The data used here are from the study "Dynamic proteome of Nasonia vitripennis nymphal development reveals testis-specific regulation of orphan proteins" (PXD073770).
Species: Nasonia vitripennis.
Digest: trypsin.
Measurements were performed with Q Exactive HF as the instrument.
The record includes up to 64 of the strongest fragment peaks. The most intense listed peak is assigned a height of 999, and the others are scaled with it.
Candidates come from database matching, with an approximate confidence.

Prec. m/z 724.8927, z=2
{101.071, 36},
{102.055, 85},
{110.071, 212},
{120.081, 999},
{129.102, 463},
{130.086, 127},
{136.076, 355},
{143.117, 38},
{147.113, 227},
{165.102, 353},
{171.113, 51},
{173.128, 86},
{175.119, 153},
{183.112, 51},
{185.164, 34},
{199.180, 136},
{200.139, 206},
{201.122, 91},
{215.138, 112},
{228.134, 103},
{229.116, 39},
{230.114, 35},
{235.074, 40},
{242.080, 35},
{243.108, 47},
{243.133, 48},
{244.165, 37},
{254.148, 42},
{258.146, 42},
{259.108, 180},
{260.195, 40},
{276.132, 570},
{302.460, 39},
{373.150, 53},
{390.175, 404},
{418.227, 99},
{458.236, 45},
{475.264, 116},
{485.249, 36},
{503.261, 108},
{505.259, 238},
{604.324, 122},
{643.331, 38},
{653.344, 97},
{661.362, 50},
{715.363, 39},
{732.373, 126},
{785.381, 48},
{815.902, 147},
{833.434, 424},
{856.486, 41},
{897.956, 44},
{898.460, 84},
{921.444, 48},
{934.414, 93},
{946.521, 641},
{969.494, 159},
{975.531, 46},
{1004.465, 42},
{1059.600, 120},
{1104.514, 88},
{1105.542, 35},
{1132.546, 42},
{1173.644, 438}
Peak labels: 147.113 (y1), 418.227 (y4), 505.259 (y5), 604.324 (y6), 833.434 (y8), 946.521 (y9), 1059.600 (y10), 276.132 (b2), 390.175 (b3), 503.261 (b4), 129.102 (y1-18), 130.086 (y1-17), 258.146 (y2-18), 715.363 (y7-17), 259.108 (b2-17), 373.150 (b3-17), 485.249 (b4-18), 475.264 (a4), 200.139 (internal NI-28), 215.138 (internal LT), 228.134 (internal NI), 230.114 (internal TQ), 243.108 (internal QN), 101.071 (immonium Q), 102.055 (immonium E), 120.081 (immonium F)
Hits:
  FQNILTQVSAAEK	0.99
PTMs: none
Formula: C64H105N17O21
Precursor error: +2.6 ppm
Matched intensity: 61%
Bonds covered: 8 of 12
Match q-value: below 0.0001
Taxon: Nasonia vitripennis
Observed mass: 1447.771 Da
Residues whose order the peaks leave open: F1-Q2, T6-Q7, A10-E12